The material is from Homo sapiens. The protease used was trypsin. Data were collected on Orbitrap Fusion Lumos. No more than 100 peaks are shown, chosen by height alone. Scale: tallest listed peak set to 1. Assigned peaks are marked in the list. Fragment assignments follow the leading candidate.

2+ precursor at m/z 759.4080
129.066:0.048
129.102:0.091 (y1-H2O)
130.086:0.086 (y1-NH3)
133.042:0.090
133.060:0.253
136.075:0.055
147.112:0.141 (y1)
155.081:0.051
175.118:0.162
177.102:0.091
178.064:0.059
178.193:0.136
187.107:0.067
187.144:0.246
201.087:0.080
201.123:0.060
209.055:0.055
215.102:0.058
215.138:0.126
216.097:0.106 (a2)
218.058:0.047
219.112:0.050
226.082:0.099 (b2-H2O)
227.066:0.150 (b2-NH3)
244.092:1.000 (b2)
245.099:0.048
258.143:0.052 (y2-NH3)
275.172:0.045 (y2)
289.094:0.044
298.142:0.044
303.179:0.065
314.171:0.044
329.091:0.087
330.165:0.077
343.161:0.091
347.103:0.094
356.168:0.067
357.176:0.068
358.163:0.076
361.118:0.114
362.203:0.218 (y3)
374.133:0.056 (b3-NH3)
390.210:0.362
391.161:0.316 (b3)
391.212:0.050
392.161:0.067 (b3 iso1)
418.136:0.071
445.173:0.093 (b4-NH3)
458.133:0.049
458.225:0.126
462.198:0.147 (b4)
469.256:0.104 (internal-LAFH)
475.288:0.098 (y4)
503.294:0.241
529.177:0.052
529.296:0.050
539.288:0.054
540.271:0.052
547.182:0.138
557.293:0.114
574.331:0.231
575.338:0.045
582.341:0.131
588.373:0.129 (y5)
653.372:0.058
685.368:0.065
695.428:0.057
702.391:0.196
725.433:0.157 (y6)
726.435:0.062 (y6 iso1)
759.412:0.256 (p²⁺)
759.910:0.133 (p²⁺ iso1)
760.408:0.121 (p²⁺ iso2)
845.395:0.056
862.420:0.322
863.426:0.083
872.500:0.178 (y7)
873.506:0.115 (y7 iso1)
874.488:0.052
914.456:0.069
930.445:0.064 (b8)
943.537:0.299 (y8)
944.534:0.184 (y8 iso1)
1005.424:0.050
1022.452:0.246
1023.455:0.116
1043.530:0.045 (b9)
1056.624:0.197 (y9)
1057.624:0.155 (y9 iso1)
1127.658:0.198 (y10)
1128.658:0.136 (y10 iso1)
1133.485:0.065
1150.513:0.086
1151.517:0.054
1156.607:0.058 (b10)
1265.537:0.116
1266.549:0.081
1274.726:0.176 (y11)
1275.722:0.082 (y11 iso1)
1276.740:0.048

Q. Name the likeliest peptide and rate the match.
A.
* DQFALAFHLISQK (confident)
Another precursor seems to contribute: TLDQVLEDVDQC(cam)C(cam)QALSQR/3 at m/z 760.02, with y1 175.118, b2 215.138, y2 303.179, b3 330.165, y3 390.210, b4 458.225, y4 503.294, b5 557.293, y5 574.331, y6 702.391, y7 862.420, y8 1022.452, y9 1150.513, y10 1265.537